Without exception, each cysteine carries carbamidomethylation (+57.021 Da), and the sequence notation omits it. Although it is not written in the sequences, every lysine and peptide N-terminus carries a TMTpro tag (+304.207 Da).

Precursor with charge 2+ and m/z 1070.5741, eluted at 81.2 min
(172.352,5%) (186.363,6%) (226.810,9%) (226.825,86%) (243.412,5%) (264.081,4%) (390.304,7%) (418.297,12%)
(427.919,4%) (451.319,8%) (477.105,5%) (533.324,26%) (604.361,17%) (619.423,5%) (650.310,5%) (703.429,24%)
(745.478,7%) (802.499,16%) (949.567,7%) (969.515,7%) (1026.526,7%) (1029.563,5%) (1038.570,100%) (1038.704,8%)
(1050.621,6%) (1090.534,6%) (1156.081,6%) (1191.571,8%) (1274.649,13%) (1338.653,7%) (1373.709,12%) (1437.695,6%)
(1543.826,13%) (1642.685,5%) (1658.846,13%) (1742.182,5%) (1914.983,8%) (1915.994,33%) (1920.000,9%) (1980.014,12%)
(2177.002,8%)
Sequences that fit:
1. LDAVVFTGGIGENAAM[Oxidation]VR (0.90)
Elemental formula: C87[13C]7H155N23[15N]2O29S
Calculated mass: 2139.1319 Da
Share of listed intensity explained: 54%
Precursor neutral mass: 2139.134 Da
Stretches of unproven order: G8-R18
Peak identities: 1090.534 = y11 | 1191.571 = y12 +T | 1338.653 = y13 +F | 418.297 = b1 +L | 533.324 = b2 +D | 604.361 = b3 +A | 703.429 = b4 +V | 802.499 = b5 +V | 949.567 = b6 +F | 1050.621 = b7 +T | 969.515 = y10-CH4SO | 1026.526 = y11-CH4SO | 1274.649 = y13-CH4SO | 1373.709 = y14-CH4SO | 1543.826 = y16-CH4SO | 1658.846 = y17-CH4SO | 390.304 = a1 | 1038.570 = p-CH4SO²⁺

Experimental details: The sample was digested using trypsin. The instrument in this experiment was Orbitrap Fusion Lumos.